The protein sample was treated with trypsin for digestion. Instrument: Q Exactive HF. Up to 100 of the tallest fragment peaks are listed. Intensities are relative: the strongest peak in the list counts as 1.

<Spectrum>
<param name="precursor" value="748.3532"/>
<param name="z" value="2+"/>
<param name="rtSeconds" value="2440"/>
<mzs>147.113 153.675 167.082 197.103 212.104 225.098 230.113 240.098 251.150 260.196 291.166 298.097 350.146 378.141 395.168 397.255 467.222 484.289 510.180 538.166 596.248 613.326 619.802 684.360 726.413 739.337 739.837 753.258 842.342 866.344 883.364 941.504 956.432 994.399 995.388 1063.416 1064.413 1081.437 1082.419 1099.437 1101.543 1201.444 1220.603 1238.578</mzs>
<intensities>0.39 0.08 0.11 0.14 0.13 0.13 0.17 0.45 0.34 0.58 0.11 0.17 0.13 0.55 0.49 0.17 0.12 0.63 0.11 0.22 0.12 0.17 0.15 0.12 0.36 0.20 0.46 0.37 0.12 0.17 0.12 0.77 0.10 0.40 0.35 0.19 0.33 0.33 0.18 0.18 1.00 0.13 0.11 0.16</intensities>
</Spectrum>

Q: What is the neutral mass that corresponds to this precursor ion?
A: 1494.692 Da [(m/z − 1.00728) × 2].

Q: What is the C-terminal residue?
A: Residue: lysine (K).

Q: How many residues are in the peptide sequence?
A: Its length is 12 residues.

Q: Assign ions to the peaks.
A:
y1: 147.113
SH-CO internal: 197.103
SH internal: 225.098
a2: 230.113
b2-H2O: 240.098
HL internal: 251.150
y2: 260.196
HC(+57.02) internal: 298.097
b3-NH3: 378.141
b3: 395.168
y3: 397.255
LESH internal: 467.222
y4: 484.289
b4-NH3: 538.166
y5: 613.326
y10^2: 619.802
y6: 726.413
parent-H2O^2: 739.337
parent-NH3^2: 739.837
b6-NH3: 753.258
b7-NH3: 866.344
b7: 883.364
y8: 941.504
b8-H2O: 994.399
b8-NH3: 995.388
b9-H2O: 1081.437
b9-NH3: 1082.419
b9: 1099.437
y9: 1101.543
y10-H2O: 1220.603
y10: 1238.578

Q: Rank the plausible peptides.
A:
- QEHC(+57.02)SQLESHLK (prob. 99%)

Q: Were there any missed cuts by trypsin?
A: None present.

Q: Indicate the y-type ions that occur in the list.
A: y1, y2, y3, y4, y5, y6, y8, y9 and y10.